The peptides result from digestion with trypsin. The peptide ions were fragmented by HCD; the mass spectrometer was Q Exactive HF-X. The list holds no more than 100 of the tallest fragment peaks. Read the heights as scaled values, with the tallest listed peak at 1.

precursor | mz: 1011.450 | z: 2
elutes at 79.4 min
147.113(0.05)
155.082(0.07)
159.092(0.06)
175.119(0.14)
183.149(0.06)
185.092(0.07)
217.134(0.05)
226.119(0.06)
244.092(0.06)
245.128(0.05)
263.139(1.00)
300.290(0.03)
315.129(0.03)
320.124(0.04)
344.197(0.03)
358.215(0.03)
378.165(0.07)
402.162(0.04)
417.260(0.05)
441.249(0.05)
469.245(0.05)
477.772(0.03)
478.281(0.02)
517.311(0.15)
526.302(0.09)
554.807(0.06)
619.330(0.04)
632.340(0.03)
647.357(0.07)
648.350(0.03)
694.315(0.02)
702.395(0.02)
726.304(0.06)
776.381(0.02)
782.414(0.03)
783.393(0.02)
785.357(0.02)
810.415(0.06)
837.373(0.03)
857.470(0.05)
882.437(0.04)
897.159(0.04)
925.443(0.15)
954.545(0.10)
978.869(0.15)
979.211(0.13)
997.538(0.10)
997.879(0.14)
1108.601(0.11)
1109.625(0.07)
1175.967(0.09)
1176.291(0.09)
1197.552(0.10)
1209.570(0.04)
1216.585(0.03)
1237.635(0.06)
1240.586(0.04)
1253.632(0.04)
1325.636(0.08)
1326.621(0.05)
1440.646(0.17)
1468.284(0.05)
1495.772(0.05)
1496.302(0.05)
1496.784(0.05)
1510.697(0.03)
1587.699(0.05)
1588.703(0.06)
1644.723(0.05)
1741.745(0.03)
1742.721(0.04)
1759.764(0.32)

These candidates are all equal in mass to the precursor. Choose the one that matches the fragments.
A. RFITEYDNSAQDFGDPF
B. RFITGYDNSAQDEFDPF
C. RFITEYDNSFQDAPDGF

A

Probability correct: 99%
Assigned peaks:
m/z 244.092: int. QD
m/z 245.128: y2-H2O+
m/z 263.139: y2+
m/z 315.129: int. AQD
m/z 320.124: int. DFG
m/z 378.165: y3+
m/z 402.162: int. SAQD
m/z 417.260: b3+
m/z 647.357: b5+
m/z 785.357: b13-H2O++
m/z 810.415: b6+
m/z 925.443: b7+
m/z 1197.552: b10+
m/z 1325.636: b11+
m/z 1440.646: b12+
m/z 1587.699: b13+
m/z 1588.703: b13+ isotope
m/z 1644.723: b14+
m/z 1741.745: b15-H2O+
m/z 1742.721: b15-NH3+
m/z 1759.764: b15+